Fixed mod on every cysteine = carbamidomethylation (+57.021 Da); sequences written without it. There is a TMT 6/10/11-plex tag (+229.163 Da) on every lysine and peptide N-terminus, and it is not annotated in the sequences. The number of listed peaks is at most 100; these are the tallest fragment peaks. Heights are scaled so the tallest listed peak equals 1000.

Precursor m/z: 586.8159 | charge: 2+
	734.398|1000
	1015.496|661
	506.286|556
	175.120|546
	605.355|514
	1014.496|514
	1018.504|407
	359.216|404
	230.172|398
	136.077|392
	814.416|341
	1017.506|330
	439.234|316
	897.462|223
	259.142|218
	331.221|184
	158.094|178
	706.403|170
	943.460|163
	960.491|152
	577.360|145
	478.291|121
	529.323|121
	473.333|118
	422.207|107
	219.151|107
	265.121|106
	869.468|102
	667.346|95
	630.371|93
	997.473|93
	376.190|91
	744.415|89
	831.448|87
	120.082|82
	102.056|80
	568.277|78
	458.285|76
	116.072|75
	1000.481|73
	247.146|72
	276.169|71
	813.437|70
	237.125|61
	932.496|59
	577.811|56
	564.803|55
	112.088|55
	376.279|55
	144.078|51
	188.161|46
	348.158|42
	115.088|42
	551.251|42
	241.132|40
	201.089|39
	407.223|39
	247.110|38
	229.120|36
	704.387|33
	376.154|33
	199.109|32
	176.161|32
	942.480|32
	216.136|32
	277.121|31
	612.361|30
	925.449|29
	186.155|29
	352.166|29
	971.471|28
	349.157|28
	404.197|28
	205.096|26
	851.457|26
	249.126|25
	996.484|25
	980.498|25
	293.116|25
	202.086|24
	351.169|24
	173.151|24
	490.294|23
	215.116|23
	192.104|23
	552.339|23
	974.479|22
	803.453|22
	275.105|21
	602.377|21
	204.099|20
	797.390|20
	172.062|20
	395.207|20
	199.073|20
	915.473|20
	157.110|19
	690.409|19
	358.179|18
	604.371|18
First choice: EFVEYTR
Posterior probability: 99%
Modified residues: only the fixed ones
Matched intensity: 61%
Bond coverage: 6 of 6
Protein: Acetolactate synthase (Dhaf_3617, B8FQU7)
Location: 224-230
Species: Desulfitobacterium hafniense
Stretches of unproven order: none
What each peak is:
102.06,Imm-E
112.09,Imm-R-NH3
120.08,Imm-F
136.08,Imm-Y
157.11,y1-H2O
158.09,y1-NH3
175.12,y1
219.15,int FV-CO
229.12,int VE
230.17,tag ion
237.13,int YT-CO
247.11,int YT-H2O
247.15,int FV
259.14,y2-NH3
265.12,int YT
275.11,int EY-H2O
276.17,y2
293.12,int EY
331.22,a1
358.18,int FVE-H2O
359.22,b1
376.19,int FVE
422.21,y3-NH3
439.23,y3
478.29,a2
506.29,b2
551.25,y4-NH3
568.28,y4
577.36,a3
577.81,p-H2O^2
605.36,b3
667.35,y5
706.40,a4
734.40,b4
797.39,y6-NH3
814.42,y6
869.47,a5
897.46,b5
980.50,b6-H2O

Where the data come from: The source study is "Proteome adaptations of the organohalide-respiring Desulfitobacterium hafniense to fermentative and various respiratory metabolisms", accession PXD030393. The sample originates from Desulfitobacterium hafniense DCB-2. Experimental condition: strain: DCB-2; material: cells; extract: OFF-Gel peptide fraction; fraction: 02. Proteins were subjected to digestion with trypsin. These are HCD spectra acquired on Orbitrap Fusion Lumos.